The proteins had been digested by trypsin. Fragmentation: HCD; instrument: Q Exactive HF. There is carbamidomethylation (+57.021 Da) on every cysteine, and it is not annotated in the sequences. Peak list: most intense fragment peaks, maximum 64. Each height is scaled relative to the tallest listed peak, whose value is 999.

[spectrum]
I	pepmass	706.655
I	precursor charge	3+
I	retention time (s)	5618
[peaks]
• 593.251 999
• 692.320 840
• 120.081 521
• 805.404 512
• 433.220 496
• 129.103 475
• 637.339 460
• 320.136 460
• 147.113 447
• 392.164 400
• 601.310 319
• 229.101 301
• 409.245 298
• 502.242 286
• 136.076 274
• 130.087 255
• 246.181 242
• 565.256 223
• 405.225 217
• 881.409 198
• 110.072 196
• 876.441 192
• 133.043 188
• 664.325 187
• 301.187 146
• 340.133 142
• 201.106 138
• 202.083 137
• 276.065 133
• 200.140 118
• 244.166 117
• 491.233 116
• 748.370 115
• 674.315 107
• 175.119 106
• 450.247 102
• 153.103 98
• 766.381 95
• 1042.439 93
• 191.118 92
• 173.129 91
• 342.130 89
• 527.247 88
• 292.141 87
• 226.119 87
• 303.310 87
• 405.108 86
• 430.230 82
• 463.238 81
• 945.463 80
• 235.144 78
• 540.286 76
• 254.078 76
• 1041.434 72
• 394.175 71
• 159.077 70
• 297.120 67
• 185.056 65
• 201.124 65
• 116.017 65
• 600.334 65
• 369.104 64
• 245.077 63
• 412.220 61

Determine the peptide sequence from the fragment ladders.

Converting the precursor at m/z 706.655 (3+) to neutral mass gives 2116.943 Da.

Here is the y series, read from the C-terminus and starting from water plus a proton (19.018):
y1 147.113: +128.095 = K
y2 246.181: +99.068 = V
y3 409.245: +163.064 = Y
y4 540.286: +131.041 = M
y5 637.339: +97.053 = P
y6 766.381: +129.042 = E
y7 881.409: +115.028 = D
y8 1041.434: +160.025 = C(+57.02)
The gap from the last y ion to the whole peptide (MH+) is 1076.52, which corresponds to a stretch that the mass alone does not identify

b ions: N-terminus first, starting mass one proton (1.007):
b(n) 320.136: +319.129 = a stretch that the mass alone does not identify
b(n) 433.220: +113.084 = L/I
b(n) 593.251: +160.031 = C(+57.02)
b(n) 692.320: +99.069 = V
b(n) 805.404: +113.084 = L/I
b(n) 876.441: +71.037 = A

Across the two ladders, b 876.441 to the complement of y 1041.434: 201.08 = maybe N + S; order not shown

Together the steps give [319.129]LCVLA[201.08]CDEPMYVK, with each open stretch written as its mass. I and L are not distinguished.

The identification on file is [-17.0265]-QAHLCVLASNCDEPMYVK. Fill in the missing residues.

319.129: [-17.0265]-QAH, 319.128 by calculation
201.08: SN, 201.075 by calculation
Total: 2116.938 Da calculated, 2116.943 Da from the precursor.

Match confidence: confident, 99%
Peak labels: 147.113: y(1) | 246.181: y(2) | 409.245: y(3) | 540.286: y(4) | 637.339: y(5) | 766.381: y(6) | 881.409: y(7) | 1041.434: y(8) | 320.136: b(3) | 433.220: b(4) | 593.251: b(5) | 692.320: b(6) | 805.404: b(7) | 876.441: b(8) | 129.103: y(1)-18 | 130.087: y(1)-17 | 748.370: y(6)-18 | 674.315: b(6)-18 | 945.463: b(9)-18 | 292.141: a(3) | 405.225: a(4) | 565.256: a(5) | 664.325: a(6) | 159.077: AS internal | 201.106: PM-28 internal | 202.083: SN internal | 229.101: PM internal | 245.077: DE internal | 276.065: CD internal | 342.130: DEP internal | 392.164: PMY internal | 405.108: CDE internal | 491.233: PMYV internal | 110.072: immonium H | 133.043: immonium C(cam) | 136.076: immonium Y | 1042.439: y(8) 13C